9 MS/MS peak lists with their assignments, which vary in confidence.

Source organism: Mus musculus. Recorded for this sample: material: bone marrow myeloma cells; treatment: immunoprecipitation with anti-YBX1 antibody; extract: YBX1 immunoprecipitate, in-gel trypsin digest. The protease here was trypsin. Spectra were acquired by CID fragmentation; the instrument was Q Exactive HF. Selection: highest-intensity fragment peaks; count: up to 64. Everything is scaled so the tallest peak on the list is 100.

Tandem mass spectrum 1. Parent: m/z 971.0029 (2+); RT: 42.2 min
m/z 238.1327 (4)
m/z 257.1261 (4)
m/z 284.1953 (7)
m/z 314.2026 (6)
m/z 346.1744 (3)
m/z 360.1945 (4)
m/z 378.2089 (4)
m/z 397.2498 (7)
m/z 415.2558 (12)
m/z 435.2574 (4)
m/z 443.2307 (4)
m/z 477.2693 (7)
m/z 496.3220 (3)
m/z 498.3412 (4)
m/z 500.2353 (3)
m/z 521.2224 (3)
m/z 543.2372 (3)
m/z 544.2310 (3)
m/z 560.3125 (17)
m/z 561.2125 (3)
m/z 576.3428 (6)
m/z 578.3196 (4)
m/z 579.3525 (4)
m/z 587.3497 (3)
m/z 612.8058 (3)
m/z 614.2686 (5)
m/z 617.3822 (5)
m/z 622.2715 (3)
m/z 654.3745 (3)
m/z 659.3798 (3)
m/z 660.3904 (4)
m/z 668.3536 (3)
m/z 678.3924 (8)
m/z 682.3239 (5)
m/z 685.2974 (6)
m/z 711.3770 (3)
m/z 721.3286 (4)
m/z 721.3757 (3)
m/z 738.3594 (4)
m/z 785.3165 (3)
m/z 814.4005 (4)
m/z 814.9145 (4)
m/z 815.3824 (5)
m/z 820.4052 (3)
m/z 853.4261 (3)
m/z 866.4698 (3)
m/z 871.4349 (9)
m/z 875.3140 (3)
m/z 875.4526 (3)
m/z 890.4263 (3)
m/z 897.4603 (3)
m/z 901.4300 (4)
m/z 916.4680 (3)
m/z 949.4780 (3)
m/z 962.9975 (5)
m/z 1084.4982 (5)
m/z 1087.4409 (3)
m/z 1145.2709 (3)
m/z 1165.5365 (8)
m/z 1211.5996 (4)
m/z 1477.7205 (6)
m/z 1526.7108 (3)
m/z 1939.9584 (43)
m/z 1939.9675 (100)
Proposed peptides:
#1 SIITYVVTYYH[+57.0215]YFSK: 35%
Ions assigned: 560.31 = b5-H2O | 415.26 = b4 | 1165.54 = y8 | 397.25 = b4-H2O | 314.20 = b3 | 901.43 = y6 | 738.36 = y5 | 814.40 = y12²⁺ | 578.32 = b5 | 721.33 = y5-NH3 | 659.38 = b6-H2O | 1526.71 = y11

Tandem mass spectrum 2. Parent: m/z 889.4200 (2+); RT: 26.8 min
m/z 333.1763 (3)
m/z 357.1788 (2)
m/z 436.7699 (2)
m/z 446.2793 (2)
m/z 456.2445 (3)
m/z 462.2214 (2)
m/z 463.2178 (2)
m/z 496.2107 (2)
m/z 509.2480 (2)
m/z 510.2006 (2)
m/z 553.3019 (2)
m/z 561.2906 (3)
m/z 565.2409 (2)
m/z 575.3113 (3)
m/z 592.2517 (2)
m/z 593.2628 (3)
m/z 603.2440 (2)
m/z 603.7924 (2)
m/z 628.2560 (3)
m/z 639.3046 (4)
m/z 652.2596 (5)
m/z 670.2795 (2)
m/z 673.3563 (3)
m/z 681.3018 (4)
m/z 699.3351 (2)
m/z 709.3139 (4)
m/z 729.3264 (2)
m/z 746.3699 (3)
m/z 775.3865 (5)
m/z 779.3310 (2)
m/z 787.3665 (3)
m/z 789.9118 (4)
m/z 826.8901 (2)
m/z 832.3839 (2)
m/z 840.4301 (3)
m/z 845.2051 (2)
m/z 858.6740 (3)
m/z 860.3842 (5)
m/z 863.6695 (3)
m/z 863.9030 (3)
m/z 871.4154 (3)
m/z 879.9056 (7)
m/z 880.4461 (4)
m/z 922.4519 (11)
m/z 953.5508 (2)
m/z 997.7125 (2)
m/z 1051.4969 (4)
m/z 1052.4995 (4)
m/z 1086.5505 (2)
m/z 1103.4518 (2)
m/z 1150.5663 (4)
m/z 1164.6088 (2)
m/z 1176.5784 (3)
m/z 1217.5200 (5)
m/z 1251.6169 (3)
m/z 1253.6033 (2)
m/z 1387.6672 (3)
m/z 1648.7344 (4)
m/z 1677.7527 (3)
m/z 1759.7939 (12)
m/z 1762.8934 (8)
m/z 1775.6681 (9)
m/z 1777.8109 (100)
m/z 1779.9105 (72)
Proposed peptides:
#1 S[-18.0106]VGDGETVEFDVVEGEK: 15%
#2 SVGD[-18.0106]GETVEFDVVEGEK: 15%
#3 SVGDGE[-18.0106]TVEFDVVEGEK: 10%
The peaks do not settle the modification site.
Ions assigned (top candidate): 1777.81 = parent | 922.45 = y8 | 775.39 = y7 | 1217.52 = b12 | 1150.57 = y10 | 1052.50 = y9+i | 709.31 = b8-H2O | 1051.50 = y9 | 561.29 = y5 | 333.18 = y3 | 1251.62 = y11 | 628.26 = b7 | 462.22 = y4

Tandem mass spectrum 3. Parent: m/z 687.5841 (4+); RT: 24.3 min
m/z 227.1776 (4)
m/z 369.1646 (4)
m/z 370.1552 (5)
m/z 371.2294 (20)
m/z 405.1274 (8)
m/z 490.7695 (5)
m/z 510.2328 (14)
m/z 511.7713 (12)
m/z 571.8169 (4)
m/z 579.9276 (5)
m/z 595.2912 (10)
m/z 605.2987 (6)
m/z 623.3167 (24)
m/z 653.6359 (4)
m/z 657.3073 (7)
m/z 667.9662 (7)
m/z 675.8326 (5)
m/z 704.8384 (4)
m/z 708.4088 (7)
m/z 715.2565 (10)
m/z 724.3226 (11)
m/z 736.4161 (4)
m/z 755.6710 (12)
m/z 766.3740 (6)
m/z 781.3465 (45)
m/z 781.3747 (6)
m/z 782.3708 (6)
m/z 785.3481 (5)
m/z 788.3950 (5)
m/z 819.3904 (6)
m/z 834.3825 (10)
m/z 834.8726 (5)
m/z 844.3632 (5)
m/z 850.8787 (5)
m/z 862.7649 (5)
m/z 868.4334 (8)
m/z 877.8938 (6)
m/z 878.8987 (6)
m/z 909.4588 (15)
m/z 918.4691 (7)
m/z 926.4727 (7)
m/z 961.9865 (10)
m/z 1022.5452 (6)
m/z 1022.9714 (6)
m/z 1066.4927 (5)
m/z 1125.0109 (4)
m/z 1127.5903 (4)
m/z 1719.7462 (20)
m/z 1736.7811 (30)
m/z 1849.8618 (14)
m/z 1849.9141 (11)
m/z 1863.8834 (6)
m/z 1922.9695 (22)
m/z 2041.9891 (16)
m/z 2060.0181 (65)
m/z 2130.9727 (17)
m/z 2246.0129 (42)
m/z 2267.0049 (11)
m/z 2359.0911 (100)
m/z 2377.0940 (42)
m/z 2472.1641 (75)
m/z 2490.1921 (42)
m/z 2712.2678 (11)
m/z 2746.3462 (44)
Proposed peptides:
#1 GSIILDSGHLST[-18.0106]ASSSDDLKGEEGSFR: 10%
#2 GSIILDSGHLSTASSS[-18.0106]DDLKGEEGSFR: 5%
#3 GSIILDSGHLSTAS[-18.0106]SSDDLKGEEGSFR: 5%
#4 GSIILDSGHLSTASS[-18.0106]SDDLKGEEGSFR: 5%
The peaks do not settle the modification site.
Ions assigned (top candidate): 2359.09 = y23-H2O | 2472.16 = y24-H2O | 781.35 = y7 | 2490.19 = y24 | 2377.09 = y23 | 2246.01 = y22-H2O | 1736.78 = y17-H2O | 371.23 = b4 | 2130.97 = y21-H2O | 909.46 = y8 | 1849.86 = y18-H2O | 511.77 = y9²⁺ | 724.32 = y6 | 834.38 = y16²⁺ | 595.29 = y5 | 405.13 = int. SSDD | 868.43 = y25³⁺ | 1022.55 = y9 | 1022.97 = y20-NH3²⁺ | 877.89 = y17²⁺ | 1066.49 = y21-NH3²⁺ | 227.18 = int. II | 704.84 = y13-H2O²⁺

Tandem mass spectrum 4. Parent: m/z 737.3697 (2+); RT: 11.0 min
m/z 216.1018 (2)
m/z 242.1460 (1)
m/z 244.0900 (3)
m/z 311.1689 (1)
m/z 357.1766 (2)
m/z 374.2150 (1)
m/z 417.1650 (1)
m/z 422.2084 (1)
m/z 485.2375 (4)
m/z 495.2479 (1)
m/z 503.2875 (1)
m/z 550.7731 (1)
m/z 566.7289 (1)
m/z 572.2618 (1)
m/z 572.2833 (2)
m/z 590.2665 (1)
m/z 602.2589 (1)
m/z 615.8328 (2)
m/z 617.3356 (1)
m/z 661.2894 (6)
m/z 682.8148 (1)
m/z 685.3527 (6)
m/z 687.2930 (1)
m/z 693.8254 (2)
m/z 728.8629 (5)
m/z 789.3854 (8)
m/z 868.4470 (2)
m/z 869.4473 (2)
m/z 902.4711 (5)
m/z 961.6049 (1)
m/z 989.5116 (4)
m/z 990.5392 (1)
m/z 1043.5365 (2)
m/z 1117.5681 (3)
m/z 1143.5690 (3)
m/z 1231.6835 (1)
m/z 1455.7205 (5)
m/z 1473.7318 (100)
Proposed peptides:
#1 [+57.0215]-GEIQSLKEENNR: 45%
#2 GE[+57.0215]IQSLKEENNR: 25%
The peaks do not settle the modification site.
Ions assigned (top candidate): 1473.73 = parent | 789.39 = y6 | 661.29 = y5 | 685.35 = b6 | 902.47 = y7 | 728.86 = parent-NH3²⁺ | 989.51 = y8 | 485.24 = b4 | 1117.57 = y9 | 244.09 = b2 | 615.83 = y10²⁺ | 357.18 = b3 | 216.10 = a2 | 572.26 = b5 | 495.25 = y8²⁺ | 550.77 = y9-NH3²⁺

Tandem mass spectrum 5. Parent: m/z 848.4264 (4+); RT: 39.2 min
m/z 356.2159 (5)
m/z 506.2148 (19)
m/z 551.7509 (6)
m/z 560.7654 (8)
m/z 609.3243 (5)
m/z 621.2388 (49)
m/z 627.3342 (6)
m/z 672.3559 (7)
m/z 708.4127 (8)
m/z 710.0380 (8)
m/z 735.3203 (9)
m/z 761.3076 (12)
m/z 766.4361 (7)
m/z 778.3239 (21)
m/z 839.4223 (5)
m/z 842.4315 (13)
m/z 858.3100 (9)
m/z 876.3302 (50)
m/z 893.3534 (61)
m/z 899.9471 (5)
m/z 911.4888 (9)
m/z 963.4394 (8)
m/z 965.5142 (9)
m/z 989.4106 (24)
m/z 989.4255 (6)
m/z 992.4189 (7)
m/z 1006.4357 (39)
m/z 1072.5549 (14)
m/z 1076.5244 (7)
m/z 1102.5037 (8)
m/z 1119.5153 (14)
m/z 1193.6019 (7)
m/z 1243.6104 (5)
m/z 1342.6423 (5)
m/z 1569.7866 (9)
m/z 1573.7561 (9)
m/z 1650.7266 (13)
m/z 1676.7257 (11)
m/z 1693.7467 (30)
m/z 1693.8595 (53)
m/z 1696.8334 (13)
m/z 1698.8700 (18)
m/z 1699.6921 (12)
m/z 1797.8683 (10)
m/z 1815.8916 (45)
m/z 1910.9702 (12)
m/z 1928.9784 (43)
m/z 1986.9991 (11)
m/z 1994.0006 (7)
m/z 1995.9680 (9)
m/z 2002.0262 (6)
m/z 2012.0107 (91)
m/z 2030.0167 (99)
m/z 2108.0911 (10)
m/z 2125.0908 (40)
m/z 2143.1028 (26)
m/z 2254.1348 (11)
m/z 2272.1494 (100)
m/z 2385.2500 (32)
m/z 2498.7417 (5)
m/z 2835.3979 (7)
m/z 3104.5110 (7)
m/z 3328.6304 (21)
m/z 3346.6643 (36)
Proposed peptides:
#1 ELGDVLQRPHDPETIDLTLELLDR[+0.9840]DC[+57.0215]NGR: 40%
Ions assigned: 2272.15 = b20 | 2030.02 = b18 | 2012.01 = b18-H2O | 893.35 = y7 | 876.33 = y7-NH3 | 621.24 = y5 | 1815.89 = b16 | 1928.98 = b17 | 2125.09 = b19-H2O | 1006.44 = y8 | 2385.25 = b21 | 2143.10 = b19 | 989.41 = y8-NH3 | 778.32 = y6 | 506.21 = y4 | 1119.52 = y9 | 842.43 = b15-NH3²⁺ | 761.31 = y6-NH3 | 1910.97 = b17-H2O | 2254.13 = b20-H2O | 1797.87 = b16-H2O | 911.49 = b8 | 1569.79 = b14-H2O | 1102.50 = y9-NH3 | 551.75 = y9-NH3²⁺ | 2002.03 = a18 | 627.33 = b6 | 1243.61 = b11-NH3 | 356.22 = int. LEL | 609.32 = b6-H2O

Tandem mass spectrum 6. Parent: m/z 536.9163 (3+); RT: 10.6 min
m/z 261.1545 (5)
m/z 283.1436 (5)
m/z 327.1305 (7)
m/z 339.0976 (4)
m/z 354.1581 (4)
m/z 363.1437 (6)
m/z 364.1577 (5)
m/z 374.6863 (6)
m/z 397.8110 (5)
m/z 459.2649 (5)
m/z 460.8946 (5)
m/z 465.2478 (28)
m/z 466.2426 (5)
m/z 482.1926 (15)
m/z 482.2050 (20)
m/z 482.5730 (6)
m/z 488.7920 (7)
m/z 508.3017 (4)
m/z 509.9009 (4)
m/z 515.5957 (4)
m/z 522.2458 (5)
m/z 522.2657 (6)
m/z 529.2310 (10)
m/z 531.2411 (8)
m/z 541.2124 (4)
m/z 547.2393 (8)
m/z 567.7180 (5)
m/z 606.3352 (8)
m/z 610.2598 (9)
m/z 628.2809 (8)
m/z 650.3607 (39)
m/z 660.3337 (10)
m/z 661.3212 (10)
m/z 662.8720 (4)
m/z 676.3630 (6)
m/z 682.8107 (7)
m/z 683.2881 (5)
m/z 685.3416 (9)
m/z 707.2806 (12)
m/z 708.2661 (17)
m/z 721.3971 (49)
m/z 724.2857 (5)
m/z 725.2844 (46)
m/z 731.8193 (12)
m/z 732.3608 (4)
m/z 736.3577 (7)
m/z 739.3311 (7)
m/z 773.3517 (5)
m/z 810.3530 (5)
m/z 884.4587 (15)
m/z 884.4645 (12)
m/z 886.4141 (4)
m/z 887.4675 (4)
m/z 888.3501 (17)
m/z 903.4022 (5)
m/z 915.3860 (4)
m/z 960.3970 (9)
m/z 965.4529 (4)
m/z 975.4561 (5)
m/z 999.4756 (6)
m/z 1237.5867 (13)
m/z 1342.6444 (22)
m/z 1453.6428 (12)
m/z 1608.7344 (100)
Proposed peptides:
#1 HESQQDYAK[+57.0215]GFGGK: 60%
Ions assigned: 1608.73 = parent | 721.40 = y7 | 725.28 = b6 | 650.36 = y6 | 465.25 = y5 | 1342.64 = y12 | 482.21 = b4 | 888.35 = b7 | 708.27 = b6-NH3 | 1237.59 = y11-H2O | 707.28 = b6-H2O | 731.82 = b13²⁺ | 884.46 = y8 | 1453.64 = y13-H2O | 610.26 = b5 | 531.24 = parent-NH3³⁺ | 736.36 = y13²⁺ | 363.14 = b6²⁺ | 999.48 = y9 | 261.15 = y3

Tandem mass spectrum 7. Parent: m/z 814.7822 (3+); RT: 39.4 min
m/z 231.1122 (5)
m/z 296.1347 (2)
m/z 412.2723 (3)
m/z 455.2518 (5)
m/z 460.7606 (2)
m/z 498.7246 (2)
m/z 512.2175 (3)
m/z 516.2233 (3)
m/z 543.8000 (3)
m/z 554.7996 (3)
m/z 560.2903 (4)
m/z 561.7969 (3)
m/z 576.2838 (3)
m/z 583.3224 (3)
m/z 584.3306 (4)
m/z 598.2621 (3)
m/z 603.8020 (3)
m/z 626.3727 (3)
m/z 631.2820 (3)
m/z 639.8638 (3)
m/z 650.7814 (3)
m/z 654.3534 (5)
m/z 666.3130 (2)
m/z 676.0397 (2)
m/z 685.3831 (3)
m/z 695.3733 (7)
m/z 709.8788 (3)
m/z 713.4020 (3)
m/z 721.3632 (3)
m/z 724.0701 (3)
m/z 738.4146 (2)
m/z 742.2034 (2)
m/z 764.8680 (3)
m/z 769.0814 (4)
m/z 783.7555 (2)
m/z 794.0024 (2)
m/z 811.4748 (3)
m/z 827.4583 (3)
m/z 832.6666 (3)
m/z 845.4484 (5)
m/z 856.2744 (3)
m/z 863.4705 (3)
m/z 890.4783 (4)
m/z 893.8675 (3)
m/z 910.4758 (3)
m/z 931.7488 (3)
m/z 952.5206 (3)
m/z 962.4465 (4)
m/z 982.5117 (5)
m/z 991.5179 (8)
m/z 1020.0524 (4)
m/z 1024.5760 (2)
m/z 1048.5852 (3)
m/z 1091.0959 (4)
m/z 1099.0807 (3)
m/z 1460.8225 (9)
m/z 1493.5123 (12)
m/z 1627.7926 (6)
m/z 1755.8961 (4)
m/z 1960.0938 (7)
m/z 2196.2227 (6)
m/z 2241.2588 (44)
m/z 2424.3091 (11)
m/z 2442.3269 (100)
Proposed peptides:
#1 [+57.0215]-SNPKVWNVHSVLNVLHSLVDK: 20%
#2 SNPK[+57.0215]VWNVHSVLNVLHSLVDK: 15%
The peaks do not settle the modification site.
Ions assigned (top candidate): 2442.33 = parent | 1460.82 = y13 | 982.51 = b8 | 231.11 = a2 | 560.29 = b9²⁺ | 1091.10 = b19²⁺ | 811.47 = y7 | 583.32 = b5 | 603.80 = b10²⁺ | 709.88 = b12²⁺ | 1024.58 = y9

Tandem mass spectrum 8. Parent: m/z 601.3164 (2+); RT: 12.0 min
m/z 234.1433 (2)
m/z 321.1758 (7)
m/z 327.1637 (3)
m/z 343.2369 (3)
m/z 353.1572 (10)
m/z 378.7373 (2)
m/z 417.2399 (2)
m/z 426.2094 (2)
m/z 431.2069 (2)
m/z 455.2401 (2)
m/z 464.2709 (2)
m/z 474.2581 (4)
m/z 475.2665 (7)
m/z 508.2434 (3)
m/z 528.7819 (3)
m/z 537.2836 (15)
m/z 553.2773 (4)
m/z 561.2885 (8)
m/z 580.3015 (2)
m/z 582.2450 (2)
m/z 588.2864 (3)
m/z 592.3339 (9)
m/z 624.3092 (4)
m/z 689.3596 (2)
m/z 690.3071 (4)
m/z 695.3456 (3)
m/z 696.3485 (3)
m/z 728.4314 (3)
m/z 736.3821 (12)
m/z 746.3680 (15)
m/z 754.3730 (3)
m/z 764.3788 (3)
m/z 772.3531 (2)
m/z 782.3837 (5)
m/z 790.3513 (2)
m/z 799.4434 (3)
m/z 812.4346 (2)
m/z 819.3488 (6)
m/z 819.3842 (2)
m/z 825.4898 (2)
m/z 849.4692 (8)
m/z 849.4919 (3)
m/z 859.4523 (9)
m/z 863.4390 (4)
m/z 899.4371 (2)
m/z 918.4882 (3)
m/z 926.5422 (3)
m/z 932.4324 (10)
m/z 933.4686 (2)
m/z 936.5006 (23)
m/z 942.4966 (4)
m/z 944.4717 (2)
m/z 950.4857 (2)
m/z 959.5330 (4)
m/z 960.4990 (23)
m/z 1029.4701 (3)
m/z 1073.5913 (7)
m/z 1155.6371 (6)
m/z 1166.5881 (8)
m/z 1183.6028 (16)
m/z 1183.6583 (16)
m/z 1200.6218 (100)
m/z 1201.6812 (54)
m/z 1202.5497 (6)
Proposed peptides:
#1 GAHSLSAASVSSK: 99%
Precursor mass error: +7.0 ppm
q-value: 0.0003
Ions assigned: 936.50 = y10 | 537.28 = y11²⁺ | 736.38 = y8 | 353.16 = b4 | 849.47 = y9 | 561.29 = y6-NH3 | 321.18 = y3 | 782.38 = b9 | 863.44 = b10-H2O | 553.28 = b6 | 624.31 = b7 | 764.38 = b9-H2O | 695.35 = b8 | 918.49 = y10-H2O | 950.49 = b11-H2O | 234.14 = y2

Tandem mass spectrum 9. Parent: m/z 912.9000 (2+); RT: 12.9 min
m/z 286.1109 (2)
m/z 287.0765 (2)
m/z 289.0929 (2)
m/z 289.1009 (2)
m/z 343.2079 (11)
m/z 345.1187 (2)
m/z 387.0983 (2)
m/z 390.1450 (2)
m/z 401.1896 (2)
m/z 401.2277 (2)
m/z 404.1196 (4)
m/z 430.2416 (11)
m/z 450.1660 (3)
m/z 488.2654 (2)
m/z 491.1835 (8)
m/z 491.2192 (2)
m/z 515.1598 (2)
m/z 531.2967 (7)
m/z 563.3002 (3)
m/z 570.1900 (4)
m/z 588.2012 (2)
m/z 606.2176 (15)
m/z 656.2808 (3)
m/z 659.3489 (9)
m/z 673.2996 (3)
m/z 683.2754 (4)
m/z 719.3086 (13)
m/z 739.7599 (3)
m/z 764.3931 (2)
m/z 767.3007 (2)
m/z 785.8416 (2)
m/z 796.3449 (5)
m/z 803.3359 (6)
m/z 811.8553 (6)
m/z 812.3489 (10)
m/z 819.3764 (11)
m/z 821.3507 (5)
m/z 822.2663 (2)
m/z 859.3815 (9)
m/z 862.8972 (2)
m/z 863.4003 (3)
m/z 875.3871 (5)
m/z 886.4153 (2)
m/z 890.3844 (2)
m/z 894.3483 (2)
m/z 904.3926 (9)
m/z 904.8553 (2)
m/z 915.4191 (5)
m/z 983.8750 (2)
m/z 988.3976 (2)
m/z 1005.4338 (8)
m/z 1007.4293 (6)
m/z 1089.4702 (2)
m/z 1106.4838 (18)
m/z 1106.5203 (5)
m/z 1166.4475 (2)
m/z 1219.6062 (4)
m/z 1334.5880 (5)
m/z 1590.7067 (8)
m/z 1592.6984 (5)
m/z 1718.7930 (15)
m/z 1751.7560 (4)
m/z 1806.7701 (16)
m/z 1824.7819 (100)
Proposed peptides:
#1 TTC[+57.0215]QDITE[+57.0215]C[+57.0215]QTSPAR: 90%
Precursor mass error: +4.2 ppm
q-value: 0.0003
Ions assigned: 1824.78 = parent | 1106.48 = y9 | 606.22 = b5 | 719.31 = b6 | 343.21 = y3 | 819.38 = y7 | 430.24 = y4 | 904.39 = parent-NH3²⁺ | 659.35 = y6 | 491.18 = b4 | 1005.43 = y8 | 531.30 = y5 | 803.34 = b7-NH3 | 811.86 = y13²⁺ | 1334.59 = y11 | 404.12 = int. C[+57.0215]QD | 1089.47 = y9-NH3 | 345.12 = b3-H2O | 401.19 = y7-H2O²⁺ | 588.20 = b5-H2O | 988.40 = b8-H2O | 1166.45 = b9 | 390.15 = int. TC[+57.0215]Q